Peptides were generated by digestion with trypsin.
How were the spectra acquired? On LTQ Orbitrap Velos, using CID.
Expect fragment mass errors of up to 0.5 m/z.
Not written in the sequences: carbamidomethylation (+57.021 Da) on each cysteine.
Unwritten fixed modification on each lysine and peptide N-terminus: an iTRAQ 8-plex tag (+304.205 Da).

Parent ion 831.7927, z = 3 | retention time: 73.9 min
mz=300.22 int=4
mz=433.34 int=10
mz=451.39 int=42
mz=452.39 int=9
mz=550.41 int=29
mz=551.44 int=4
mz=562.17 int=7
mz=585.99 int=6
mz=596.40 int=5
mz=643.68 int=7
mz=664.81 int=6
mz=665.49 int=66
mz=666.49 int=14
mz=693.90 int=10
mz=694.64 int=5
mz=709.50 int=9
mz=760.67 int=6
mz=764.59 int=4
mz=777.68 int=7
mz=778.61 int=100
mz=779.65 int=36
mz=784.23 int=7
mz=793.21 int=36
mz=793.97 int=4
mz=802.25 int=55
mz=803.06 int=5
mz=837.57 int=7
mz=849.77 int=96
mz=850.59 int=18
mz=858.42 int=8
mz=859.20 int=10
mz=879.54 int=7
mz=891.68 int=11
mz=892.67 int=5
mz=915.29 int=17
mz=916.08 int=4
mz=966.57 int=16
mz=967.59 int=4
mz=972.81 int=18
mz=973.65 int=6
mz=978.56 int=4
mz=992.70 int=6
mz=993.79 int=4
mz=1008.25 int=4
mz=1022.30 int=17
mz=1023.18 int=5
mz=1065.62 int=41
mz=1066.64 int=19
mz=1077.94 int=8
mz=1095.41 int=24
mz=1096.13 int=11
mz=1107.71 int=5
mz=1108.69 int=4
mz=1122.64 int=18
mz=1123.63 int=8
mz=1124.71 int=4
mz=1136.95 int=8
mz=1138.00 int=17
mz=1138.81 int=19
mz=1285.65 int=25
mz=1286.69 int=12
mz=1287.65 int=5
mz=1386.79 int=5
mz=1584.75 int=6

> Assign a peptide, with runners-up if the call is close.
{"QYLQEVGYTDTILDVK": "confident, 99%"}

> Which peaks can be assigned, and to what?
433.34 b1 | 451.39 y1 | 452.39 y1 M+1 | 550.41 y2 | 551.44 y2 M+1 | 596.40 b2 | 665.49 y3 | 666.49 y3 M+1 | 693.90 b9²⁺ | 709.50 b3 | 764.59 y11²⁺ | 778.61 y4 | 779.65 y4 M+1 | 793.21 b11-H2O²⁺ | 802.25 b11²⁺ | 837.57 b4 | 849.77 b12-H2O²⁺ | 858.42 b12²⁺ | 891.68 y5 | 892.67 y5 M+1 | 915.29 b13²⁺ | 966.57 b5 | 967.59 b5 M+1 | 972.81 b14²⁺ | 992.70 y6 | 993.79 y6 M+1 | 1022.30 b15²⁺ or y15-H2O²⁺ | 1065.62 b6 | 1066.64 b6 M+1 | 1107.71 y7 | 1108.69 y7 M+1 | 1122.64 b7 | 1123.63 b7 M+1 | 1285.65 b8 | 1286.69 b8 M+1 | 1386.79 b9 | 1584.75 b11-H2O